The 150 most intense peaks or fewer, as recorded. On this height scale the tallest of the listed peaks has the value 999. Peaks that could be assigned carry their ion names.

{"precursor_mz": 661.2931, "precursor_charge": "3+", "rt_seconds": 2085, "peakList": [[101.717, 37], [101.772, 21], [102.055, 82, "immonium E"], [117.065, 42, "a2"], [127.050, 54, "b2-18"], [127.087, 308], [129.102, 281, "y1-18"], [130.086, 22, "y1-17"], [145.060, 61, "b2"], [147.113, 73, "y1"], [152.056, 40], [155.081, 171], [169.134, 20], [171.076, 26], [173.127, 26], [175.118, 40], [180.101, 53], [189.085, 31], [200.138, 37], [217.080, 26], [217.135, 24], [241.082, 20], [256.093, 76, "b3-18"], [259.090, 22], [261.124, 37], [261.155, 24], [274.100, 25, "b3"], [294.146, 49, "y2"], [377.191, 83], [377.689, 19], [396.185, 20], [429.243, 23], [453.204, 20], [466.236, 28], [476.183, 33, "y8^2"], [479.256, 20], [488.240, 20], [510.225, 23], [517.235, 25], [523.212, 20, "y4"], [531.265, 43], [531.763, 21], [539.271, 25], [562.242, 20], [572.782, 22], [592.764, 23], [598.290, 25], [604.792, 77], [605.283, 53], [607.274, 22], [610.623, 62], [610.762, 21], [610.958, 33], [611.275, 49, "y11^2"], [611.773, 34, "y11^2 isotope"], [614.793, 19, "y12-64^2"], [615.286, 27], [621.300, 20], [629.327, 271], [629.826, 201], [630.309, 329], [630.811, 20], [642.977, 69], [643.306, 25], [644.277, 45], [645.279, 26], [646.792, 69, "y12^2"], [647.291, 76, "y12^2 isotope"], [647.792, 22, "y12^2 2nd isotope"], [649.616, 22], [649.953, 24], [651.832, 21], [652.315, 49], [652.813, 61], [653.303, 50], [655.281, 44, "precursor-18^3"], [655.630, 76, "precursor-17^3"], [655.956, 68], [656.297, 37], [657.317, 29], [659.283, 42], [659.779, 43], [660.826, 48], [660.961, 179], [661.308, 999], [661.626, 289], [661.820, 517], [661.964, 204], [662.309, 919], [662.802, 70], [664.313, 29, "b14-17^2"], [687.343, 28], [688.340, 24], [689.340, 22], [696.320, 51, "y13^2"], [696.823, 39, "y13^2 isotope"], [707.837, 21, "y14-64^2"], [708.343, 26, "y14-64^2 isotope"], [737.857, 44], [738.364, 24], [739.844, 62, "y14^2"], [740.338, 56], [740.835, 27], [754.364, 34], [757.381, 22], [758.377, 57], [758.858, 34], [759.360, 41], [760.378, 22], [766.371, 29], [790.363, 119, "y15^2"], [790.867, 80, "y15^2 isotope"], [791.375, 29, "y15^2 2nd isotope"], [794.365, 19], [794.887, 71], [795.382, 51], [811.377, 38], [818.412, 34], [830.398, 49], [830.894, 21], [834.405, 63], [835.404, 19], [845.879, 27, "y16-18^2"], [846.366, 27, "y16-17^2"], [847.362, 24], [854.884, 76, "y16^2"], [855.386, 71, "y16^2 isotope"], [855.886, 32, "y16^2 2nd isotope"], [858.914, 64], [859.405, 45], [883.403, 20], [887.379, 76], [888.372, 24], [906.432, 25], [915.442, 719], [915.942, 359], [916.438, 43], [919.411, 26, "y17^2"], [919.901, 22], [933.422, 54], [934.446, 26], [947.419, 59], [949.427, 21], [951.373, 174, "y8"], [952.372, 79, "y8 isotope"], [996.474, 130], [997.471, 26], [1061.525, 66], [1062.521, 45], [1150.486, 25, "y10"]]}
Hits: {"GSEETSVAAAKPSEDNDM[+15.9949]K": 0.99}
Mods: oxidation on M18
Chemical formula: C78H128N22O36S
Theoretical neutral mass: 1980.8582 Da
Precursor mass error: -0.4 ppm
Explained intensity: 19%
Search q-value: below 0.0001
Measured neutral mass: 1980.857 Da

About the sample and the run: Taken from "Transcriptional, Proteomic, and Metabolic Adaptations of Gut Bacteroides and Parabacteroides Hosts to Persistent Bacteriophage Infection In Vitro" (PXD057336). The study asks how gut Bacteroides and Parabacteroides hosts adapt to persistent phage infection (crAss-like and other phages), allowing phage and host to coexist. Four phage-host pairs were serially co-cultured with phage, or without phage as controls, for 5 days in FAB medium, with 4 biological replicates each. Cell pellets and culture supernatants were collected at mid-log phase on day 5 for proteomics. The peptides come from proteins digested with trypsin. Precursors were fragmented using HCD; instrument: Orbitrap Exploris 480.